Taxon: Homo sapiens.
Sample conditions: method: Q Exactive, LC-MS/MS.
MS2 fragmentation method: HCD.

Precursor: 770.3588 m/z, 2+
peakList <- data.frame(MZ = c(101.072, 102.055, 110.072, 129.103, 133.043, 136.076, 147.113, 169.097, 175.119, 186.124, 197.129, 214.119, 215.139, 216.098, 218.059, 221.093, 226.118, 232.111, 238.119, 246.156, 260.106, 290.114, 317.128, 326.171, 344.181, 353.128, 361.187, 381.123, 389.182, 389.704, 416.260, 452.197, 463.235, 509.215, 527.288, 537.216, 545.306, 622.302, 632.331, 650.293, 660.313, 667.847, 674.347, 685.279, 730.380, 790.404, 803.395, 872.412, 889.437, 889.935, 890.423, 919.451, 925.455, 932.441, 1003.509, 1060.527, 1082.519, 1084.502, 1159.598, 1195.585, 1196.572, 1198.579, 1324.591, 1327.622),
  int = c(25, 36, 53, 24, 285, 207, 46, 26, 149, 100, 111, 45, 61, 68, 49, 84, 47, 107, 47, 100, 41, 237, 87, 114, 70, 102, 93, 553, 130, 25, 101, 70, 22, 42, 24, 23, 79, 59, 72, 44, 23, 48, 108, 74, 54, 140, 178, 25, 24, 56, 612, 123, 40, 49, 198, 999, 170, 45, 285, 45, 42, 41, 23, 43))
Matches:
- YGC[+57.0215]VGLSEEEAVAR - 0.99
PTMs: carbamidomethylation on C3
Chemical formula: C64H102N18O24S
Precursor error: -0.3 ppm
Share of listed intensity explained: 64%
Bonds covered: 11 of 13
Protein match: Thioredoxin reductase 2, mitochondrial (TXNRD2, Q9NNW7)
Location: 405-418
Observed mass: 1538.703 Da
Peak annotations: [(102.055, "immonium E"), (133.043, "immonium C(cam)"), (136.076, "immonium Y"), (175.119, "y1+"), (218.059, "GC[+57.0215] internal"), (221.093, "b2+"), (232.111, "C[+57.0215]V-CO internal"), (246.156, "y2+"), (260.106, "C[+57.0215]V internal"), (317.128, "GC[+57.0215]V internal"), (353.128, "a3+"), (381.123, "b3+"), (416.260, "y4+"), (509.215, "a5+"), (537.216, "b5+"), (545.306, "y5+"), (622.302, "a6+"), (650.293, "b6+"), (660.313, "y12++"), (674.347, "y6+"), (803.395, "y7+"), (872.412, "y8-H2O+"), (890.423, "y8+"), (1003.509, "y9+"), (1060.527, "y10+"), (1159.598, "y11+")]